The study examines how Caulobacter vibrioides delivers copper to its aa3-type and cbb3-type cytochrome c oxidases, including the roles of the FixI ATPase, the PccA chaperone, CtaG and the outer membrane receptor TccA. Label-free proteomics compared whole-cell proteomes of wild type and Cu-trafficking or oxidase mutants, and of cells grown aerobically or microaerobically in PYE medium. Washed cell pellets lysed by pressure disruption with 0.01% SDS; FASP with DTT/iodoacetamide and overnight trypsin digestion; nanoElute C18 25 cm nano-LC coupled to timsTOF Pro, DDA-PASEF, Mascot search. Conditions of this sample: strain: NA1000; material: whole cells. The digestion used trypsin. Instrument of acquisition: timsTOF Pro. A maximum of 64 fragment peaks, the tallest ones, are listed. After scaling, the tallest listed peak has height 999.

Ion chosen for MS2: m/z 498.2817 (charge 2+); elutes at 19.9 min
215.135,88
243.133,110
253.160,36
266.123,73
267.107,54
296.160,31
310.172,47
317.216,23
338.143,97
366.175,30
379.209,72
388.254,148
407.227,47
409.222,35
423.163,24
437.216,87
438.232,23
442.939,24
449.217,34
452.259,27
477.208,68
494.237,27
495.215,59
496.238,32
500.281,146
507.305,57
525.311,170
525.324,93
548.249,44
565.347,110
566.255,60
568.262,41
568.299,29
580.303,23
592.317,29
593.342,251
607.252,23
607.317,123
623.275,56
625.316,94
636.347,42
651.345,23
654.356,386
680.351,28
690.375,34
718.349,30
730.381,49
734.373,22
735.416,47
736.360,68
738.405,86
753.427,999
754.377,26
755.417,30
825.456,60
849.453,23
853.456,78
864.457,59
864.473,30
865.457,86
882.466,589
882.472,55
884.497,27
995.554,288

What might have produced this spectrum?
IEVEHAGLK
Est. probability: 0.99
Alternatives: none found

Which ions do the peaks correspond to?
- 317.216: y3
- 388.254: y4
- 525.311: y5
- 654.356: y6
- 753.427: y7
- 882.466: y8
- 243.133: b2
- 736.360: b7
- 636.347: y6-18
- 735.416: y7-18
- 864.457: y8-18
- 718.349: b7-18
- 995.554: precursor
- 266.123: int HAG
- 267.107: int EH
- 338.143: int EHA
- 366.175: int VEH
- 379.209: int HAGL
- 437.216: int VEHA
- 495.215: int EVEH

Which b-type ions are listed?
b2 and b7.